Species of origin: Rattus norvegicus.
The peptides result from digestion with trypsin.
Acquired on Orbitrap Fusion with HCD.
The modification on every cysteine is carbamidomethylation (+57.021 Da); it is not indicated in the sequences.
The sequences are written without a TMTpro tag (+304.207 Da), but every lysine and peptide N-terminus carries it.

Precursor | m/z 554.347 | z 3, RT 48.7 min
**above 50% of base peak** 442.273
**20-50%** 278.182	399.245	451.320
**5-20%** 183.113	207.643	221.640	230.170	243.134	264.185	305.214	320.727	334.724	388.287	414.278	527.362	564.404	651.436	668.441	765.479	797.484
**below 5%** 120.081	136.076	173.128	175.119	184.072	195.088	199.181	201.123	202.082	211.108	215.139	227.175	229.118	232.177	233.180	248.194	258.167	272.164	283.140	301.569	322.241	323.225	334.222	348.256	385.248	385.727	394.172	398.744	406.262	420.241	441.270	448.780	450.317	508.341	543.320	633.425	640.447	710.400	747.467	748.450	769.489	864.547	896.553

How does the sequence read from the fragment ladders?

A neutral mass of 1660.019 Da follows from the precursor at m/z 554.347 with charge 3+.

y ions, from the C-terminus, starting at water plus a proton (19.018):
y1 451.320: +432.302 = K(+304.21)
y2 564.404: +113.084 = L/I
y3 651.436: +87.032 = S
y4 765.479: +114.043 = N
y5 864.547: +99.068 = V
What is left from the last y ion to MH+: 796.48 = a stretch of undetermined residues

Take a proton (1.007) as the start and read the b series from the N-terminus:
b1 442.273: +441.266 = H with the terminal +304.21
b3 668.441: +226.168 = maybe L/I + L/I
b4 797.484: +129.043 = E
b5 896.553: +99.069 = V

Result: H<226.168>EVNSLK, incomplete where a mass is shown. Any L could be I.

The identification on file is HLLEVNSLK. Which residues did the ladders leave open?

226.168: LL, 226.168 by calculation
Calculated mass 1660.017 Da; observed 1660.019 Da.

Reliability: near certain, 99%
Ion assignments: 442.273 -> b1 | 451.320 -> y1 | 399.245 -> b4(2+) | 278.182 -> b2(2+) | 334.724 -> b3(2+) | 564.404 -> y2 | 414.278 -> a1 | 221.640 -> b1(2+) | 668.441 -> b3 | 305.214 -> tag ion | 651.436 -> y3 | 243.134 -> int. LE | 797.484 -> b4 | 527.362 -> a2 | 183.113 -> int. SL-18 | 765.479 -> y4 | 199.181 -> int. LL-28 | 202.082 -> int. NS | 173.128 -> int. SL-28 | 748.450 -> y4-17 | 227.175 -> int. LL | 211.108 -> int. EV-18 | 201.123 -> int. SL | 215.139 -> int. LE-28 | 229.118 -> int. EV | 864.547 -> y5 | 633.425 -> y3-18 | 747.467 -> y4-18 | 769.489 -> a4 | 448.780 -> b5(2+) | 184.072 -> int. NS-18 | 896.553 -> b5 | 640.447 -> a3